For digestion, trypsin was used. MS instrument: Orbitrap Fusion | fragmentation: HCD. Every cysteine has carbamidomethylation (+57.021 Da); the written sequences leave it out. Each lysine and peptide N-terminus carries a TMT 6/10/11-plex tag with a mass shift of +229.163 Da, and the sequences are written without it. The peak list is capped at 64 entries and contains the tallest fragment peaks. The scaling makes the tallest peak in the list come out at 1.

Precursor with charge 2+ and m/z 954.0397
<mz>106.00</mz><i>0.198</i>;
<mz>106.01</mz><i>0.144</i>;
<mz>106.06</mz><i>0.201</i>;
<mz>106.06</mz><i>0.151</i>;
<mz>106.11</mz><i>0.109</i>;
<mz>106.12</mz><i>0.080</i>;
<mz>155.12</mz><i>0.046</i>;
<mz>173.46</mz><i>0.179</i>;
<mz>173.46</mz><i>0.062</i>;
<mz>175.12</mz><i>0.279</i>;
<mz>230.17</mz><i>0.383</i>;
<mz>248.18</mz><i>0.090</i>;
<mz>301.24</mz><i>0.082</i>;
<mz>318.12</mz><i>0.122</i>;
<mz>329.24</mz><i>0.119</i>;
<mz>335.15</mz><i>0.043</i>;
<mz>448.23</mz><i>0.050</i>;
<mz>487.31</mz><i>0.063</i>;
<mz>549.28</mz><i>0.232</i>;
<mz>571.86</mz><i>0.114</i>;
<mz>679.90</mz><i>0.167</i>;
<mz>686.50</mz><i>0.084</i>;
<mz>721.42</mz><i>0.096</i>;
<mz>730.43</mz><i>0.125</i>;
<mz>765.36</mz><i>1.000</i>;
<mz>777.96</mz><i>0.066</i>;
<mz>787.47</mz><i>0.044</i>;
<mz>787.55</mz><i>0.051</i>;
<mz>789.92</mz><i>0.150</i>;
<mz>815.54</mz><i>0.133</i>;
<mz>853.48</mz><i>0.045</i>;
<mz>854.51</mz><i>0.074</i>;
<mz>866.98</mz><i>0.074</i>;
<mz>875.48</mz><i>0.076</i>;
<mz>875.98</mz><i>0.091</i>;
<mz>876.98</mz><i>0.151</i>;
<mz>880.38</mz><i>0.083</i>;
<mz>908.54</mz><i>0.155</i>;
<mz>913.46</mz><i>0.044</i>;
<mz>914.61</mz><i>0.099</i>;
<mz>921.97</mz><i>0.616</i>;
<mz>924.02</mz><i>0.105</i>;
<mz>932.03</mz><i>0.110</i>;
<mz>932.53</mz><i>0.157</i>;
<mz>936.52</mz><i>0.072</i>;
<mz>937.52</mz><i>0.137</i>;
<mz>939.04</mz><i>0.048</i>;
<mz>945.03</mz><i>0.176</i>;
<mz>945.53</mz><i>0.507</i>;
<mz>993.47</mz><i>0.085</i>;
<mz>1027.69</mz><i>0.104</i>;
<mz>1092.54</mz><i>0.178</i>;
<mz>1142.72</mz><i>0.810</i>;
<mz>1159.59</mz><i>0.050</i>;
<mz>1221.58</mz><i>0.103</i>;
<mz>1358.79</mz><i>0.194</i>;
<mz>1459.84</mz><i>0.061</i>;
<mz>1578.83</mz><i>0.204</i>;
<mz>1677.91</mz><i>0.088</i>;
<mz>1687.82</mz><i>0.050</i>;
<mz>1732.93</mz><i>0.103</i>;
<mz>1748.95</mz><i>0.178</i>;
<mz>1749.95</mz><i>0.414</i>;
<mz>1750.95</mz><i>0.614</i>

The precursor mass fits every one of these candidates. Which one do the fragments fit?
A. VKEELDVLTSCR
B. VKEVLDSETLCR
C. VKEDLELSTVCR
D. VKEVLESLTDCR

B, that is, VKEVLDSETLCR.

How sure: 99%
Annotated peaks: y1 at 175.12; whole tag at 230.17; a1 at 301.24; y2-NH3 at 318.12; b1 at 329.24; y2 at 335.15; y3 at 448.23; internal-KE at 487.31; y4 at 549.28; b6++ at 571.86; b8++ at 679.90; b2 at 686.50; b9-H2O++ at 721.42; b9++ at 730.43; y6 at 765.36; b10-H2O++ at 777.96; a3 at 787.55; y11++ at 789.92; b3 at 815.54; b11++ at 866.98; y7 at 880.38; b4 at 914.61; parent-H2O++ at 945.03; parent-NH3++ at 945.53; y8 at 993.47; b5 at 1027.69; y9 at 1092.54; b6 at 1142.72; y10 at 1221.58; b8 at 1358.79; b9 at 1459.84; y11 at 1578.83